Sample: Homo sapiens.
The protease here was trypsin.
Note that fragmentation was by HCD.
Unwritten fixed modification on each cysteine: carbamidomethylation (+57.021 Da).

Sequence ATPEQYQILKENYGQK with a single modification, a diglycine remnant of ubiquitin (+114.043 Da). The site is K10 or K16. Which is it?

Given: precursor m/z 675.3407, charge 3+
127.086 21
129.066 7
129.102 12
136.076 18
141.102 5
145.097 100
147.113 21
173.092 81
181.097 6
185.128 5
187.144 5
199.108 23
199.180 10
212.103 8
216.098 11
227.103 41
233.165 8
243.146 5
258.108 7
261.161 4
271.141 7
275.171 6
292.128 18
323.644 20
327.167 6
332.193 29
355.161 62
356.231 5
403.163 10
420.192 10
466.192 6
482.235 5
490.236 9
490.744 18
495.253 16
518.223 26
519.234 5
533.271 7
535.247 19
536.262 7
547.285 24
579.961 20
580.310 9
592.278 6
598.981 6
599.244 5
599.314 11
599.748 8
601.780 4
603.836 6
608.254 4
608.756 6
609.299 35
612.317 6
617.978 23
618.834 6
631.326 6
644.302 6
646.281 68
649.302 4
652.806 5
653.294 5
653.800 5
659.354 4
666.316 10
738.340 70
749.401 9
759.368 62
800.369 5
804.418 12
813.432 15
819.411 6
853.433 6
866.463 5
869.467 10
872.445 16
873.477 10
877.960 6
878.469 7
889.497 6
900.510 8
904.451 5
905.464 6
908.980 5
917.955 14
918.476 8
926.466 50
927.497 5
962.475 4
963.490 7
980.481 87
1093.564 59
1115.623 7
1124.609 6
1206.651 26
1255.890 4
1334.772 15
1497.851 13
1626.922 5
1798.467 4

Evidence: y1 at 147.113, y3 at 332.193 and y6 at 738.340. Fits K10. Does not fit K16. K10 carries the modification: ATPEQYQILK[GG]ENYGQK.

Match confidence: high, 99%
Explained peaks:
| m/z | ion |
|---|---|
| 129.102 | y1-18 |
| 136.076 | immonium Y |
| 145.097 | a2 |
| 147.113 | y1 |
| 173.092 | b2 |
| 181.097 | int(TP-18) |
| 199.108 | int(TP) |
| 227.103 | int(PE) |
| 258.108 | int(EQ) |
| 275.171 | y2 |
| 292.128 | int(QY) |
| 332.193 | y3 |
| 355.161 | int(PEQ) |
| 356.231 | int(LK[GG]) |
| 420.192 | int(QYQ) |
| 482.235 | y7-17^2 |
| 490.744 | y7^2 |
| 495.253 | y4 |
| 518.223 | int(PEQY) |
| 519.234 | int(PEQY) iso1 |
| 533.271 | int(QYQI) |
| 547.285 | y8^2 |
| 592.278 | y5-17 |
| 599.314 | int(LK[GG]EN) |
| 609.299 | y5 |
| 617.978 | y14^3 |
| 646.281 | int(PEQYQ) |
| 649.302 | int(K[GG]ENY) |
| 738.340 | y6 |
| 759.368 | int(PEQYQI) |
| 804.418 | y12-18^2 |
| 917.955 | y14-17^2 |
| 926.466 | y14^2 |
| 962.475 | y7-18 |
| 980.481 | y7 |
| 1093.564 | y8 |
| 1206.651 | y9 |